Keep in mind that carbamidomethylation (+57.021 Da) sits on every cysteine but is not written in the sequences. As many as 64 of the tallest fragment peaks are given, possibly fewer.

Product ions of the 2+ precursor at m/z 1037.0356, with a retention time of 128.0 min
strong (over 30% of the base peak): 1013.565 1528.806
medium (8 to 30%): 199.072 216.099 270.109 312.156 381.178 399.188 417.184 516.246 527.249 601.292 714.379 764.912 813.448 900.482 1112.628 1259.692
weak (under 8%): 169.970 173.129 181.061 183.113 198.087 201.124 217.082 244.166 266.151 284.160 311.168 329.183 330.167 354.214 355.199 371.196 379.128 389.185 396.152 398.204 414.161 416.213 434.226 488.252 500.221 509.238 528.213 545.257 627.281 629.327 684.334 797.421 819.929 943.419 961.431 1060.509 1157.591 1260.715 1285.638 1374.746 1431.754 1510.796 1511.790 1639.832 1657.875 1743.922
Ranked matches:
1. ESLSQPGDFVLSVLNDQPK (0.99)
Mods: none
Formula: C91H145N23O32
Share of listed intensity explained: 80%
Backbone bonds with an ion: 12 of 18
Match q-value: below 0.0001
Species: Mus musculus
Order not shown by the fragments: E1-S2, S4-Q5, G7-D8, N15-Q17, P18-K19
Peak labels:
- 244.166: y_2
- 601.292: y_5
- 714.379: y_6
- 813.448: y_7
- 900.482: y_8
- 1013.565: y_9
- 1112.628: y_10
- 1259.692: y_11
- 1431.754: y_13
- 1528.806: y_14
- 764.912: y_14 2+
- 217.082: b_2
- 330.167: b_3
- 545.257: b_5
- 961.431: b_9
- 354.214: y_3-H2O
- 355.199: y_3-NH3
- 1510.796: y_14-H2O
- 1511.790: y_14-NH3
- 1639.832: y_15-NH3
- 819.929: y_15-H2O 2+
- 199.072: b_2-H2O
- 312.156: b_3-H2O
- 399.188: b_4-H2O
- 527.249: b_5-H2O
- 943.419: b_9-H2O
- 173.129: SL-CO internal
- 183.113: SL-H2O internal
- 198.087: SQ-H2O internal
- 201.124: SL internal
- 216.099: SQ internal
- 270.109: PGD internal
- 329.183: LSQ internal
- 416.213: SLSQ internal
- 516.246: PGDFV internal
- 629.327: PGDFVL internal

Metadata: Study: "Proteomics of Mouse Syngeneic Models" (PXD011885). Sample source (organism): Mus musculus. Conditions of this sample: strain: EL4; tumor type: T cell lymphoma; extract: membrane-enriched fraction. Enzyme used for proteolysis: trypsin. Instrument used: Q Exactive. Fragmentation used: HCD.